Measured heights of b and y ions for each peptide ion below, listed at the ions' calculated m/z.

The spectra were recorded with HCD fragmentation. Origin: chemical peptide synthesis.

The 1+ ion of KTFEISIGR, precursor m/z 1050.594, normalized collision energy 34
1. 175.119   638 "y1"
2. 232.140   218 "y2"
3. 345.224   147 "y3"
4. 432.257   269 "y4"
5. 506.261   250 "b4"
6. 545.341   999 "y5"
7. 619.345   486 "b5"
8. 706.377   330 "b6"
9. 819.461   341 "b7"
10. 821.452   110 "y7"

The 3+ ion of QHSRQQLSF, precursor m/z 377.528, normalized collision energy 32
1. 166.086   999 "y1"
2. 253.118   138 "y2"
3. 319.162   649 "b5++"
4. 383.191   137 "b6++"
5. 637.316   108 "b5"
6. 765.375   121 "b6"

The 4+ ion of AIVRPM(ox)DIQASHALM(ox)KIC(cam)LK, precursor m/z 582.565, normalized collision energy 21
1. 147.113   14 "y1"
2. 185.128   129 "b2"
3. 220.653   7 "b4++"
4. 400.210   24 "b7++"
5. 420.228   7 "y3"
6. 429.902   7 "y11+++"
7. 440.298   12 "b4"
8. 456.752   55 "b8++"
9. 461.267   10 "y7++"
10. 472.588   24 "y12+++"
11. 510.283   67 "y13+++"
12. 520.781   40 "b9++"
13. 533.312   8 "y4"
14. 556.300   26 "b10++"
15. 565.315   39 "y9++"
16. 608.831   37 "y10++"
17. 629.988   27 "y16+++"
18. 644.349   132 "y11++"
19. 682.022   64 "y17+++"
20. 708.379   267 "y12++"
21. 715.044   999 "y18+++"
22. 752.739   35 "y19+++"
23. 764.921   14 "y13++"
24. 799.413   52 "b7"
25. 912.497   16 "b8"
26. 921.526   9 "y7"
27. 944.478   8 "y16++"

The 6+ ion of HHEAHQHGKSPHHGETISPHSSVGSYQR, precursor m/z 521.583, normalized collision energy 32
1. 138.066   14 "b2++"
2. 175.119   190 "y1"
3. 233.624   150 "y3++"
4. 275.125   163 "b2"
5. 277.140   99 "y4++"
6. 303.178   999 "y2"
7. 305.651   27 "y5++"
8. 306.635   26 "b5++"
9. 370.665   70 "b6++"
10. 383.848   23 "b10+++"
11. 404.168   39 "b3"
12. 416.199   37 "b11+++"
13. 439.194   85 "b7++"
14. 461.885   67 "b12+++"
15. 466.241   715 "y3"
16. 467.705   32 "b8++"
17. 475.205   78 "b4"
18. 507.572   200 "b13+++"
19. 510.746   103 "y9++"
20. 526.579   34 "b14+++"
21. 531.752   34 "b9++"
22. 553.273   307 "y4"
23. 559.273   91 "y10++"
24. 569.593   165 "b15+++"
25. 575.268   56 "b10++"
26. 581.280   70 "y16+++"
27. 602.789   68 "y11++"
28. 603.276   363 "b16+++"
29. 610.294   380 "y5"
30. 612.264   120 "b5"
31. 623.795   79 "b11++"
32. 640.970   106 "b17+++"
33. 659.317   47 "y18+++"
34. 669.981   207 "b18+++"
35. 692.324   199 "b12++"
36. 702.332   71 "b19+++"
37. 709.363   63 "y6"
38. 740.322   87 "b6"
39. 748.018   40 "b20+++"
40. 796.395   78 "y7"
41. 883.427   117 "y8"